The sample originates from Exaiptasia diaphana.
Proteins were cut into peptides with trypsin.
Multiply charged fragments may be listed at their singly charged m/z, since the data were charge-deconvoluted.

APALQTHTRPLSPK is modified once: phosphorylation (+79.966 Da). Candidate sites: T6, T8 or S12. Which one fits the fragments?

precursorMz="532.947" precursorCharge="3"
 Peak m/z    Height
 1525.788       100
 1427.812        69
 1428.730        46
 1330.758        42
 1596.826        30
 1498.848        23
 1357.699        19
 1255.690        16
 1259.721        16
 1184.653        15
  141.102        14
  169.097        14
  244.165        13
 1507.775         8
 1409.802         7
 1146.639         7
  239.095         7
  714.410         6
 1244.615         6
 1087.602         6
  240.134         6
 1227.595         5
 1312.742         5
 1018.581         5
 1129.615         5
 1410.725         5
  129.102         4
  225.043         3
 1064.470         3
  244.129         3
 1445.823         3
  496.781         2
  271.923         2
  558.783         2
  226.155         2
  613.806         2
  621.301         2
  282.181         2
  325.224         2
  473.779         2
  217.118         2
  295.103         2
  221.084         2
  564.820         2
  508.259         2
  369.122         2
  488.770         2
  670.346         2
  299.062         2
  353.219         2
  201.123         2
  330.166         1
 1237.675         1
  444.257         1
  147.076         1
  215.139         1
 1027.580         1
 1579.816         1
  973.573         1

The ions b9^2 at 488.770 and y5 at 621.301 fit S12 and not T8. With the modification on S12 there is a fit to b9^2 at 488.770, y8^2 at 508.259 and y5 at 621.301; with it on T6 there is not. Position of the modification: S12. Written out: APALQTHTRPLS(ph)PK.

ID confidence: 99%
Marked peaks: 1525.79 -> y13; 1427.81 -> y13-98; 1428.73 -> y12; 1330.76 -> y12-98; 1596.83 -> precursor; 1357.70 -> y11; 1255.69 -> b12-98; 1259.72 -> y11-98; 141.10 -> a2; 169.10 -> b2; 244.17 -> y2; 1507.78 -> y13-18; 1146.64 -> y10-98; 714.41 -> y13-98^2; 1244.62 -> y10; 240.13 -> b3; 1227.60 -> y10-17; 1018.58 -> y9-98; 1410.73 -> y12-18; 129.10 -> y1-18; 558.78 -> y9^2; 226.16 -> y2-18; 613.81 -> y10-18^2; 621.30 -> y5; 282.18 -> int PAL; 325.22 -> a4; 508.26 -> y8^2; 488.77 -> b9^2; 670.35 -> y11-18^2; 353.22 -> b4